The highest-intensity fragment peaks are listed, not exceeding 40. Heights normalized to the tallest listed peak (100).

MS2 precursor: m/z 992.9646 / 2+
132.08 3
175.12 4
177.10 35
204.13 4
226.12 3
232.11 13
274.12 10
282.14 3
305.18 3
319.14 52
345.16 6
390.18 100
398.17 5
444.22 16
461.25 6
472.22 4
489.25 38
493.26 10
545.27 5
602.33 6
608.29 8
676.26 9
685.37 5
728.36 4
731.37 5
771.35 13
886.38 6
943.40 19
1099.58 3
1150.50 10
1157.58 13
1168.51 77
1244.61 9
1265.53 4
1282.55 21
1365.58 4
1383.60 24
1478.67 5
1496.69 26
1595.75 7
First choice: [+57.0215]-FNAVLTNPQGDYDTSTGK
How sure: 70%
Explained peaks: 390.18 -> b3, 1168.51 -> y11, 319.14 -> b2, 489.25 -> b4, 177.10 -> a1, 1496.69 -> y14, 1383.60 -> y13, 1282.55 -> y12, 943.40 -> y9, 771.35 -> y7, 493.26 -> y5, 1150.50 -> y11-H2O, 676.26 -> int(PQGDYD), 608.29 -> y6, 1595.75 -> y15, 461.25 -> a4, 886.38 -> y8, 602.33 -> b5, 1478.67 -> y14-H2O, 685.37 -> b6-H2O, 1365.58 -> y13-H2O, 1265.53 -> y12-NH3, 204.13 -> y2, 472.22 -> b4-NH3, 305.18 -> y3, 226.12 -> int(PQ)

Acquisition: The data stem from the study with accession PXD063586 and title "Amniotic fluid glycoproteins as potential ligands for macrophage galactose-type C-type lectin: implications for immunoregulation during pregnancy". The sample was sourced from Homo sapiens. Conditions of this sample: material: amniotic fluid. Proteins were digested with trypsin. Instrument used: Orbitrap Exploris 480.